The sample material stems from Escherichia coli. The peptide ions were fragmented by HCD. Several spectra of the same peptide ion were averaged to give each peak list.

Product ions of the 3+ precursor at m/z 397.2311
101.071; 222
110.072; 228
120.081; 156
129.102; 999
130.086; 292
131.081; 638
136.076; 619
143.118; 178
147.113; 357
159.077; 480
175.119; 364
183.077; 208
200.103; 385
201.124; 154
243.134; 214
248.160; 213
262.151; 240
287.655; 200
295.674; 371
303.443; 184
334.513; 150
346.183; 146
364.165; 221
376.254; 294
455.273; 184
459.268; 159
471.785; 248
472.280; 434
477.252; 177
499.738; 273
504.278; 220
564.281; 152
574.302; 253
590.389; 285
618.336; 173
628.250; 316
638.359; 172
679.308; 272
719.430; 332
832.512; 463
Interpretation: ASAQLETIKTK - 99%
Elemental formula: C51H92N14O18
Explained intensity: 43%
Bonds covered: 7 of 10
Species: Escherichia coli
Order not shown by the fragments: A1-S2, A3-Q4, T7-I8
Marked peaks:
101.071 imm(Q)
129.102 y_1-H2O
130.086 y_1-NH3
131.081 a_2
147.113 y_1
159.077 b_2
248.160 y_2
376.254 y_3
472.280 y_8-NH3²⁺
590.389 y_5
719.430 y_6
832.512 y_7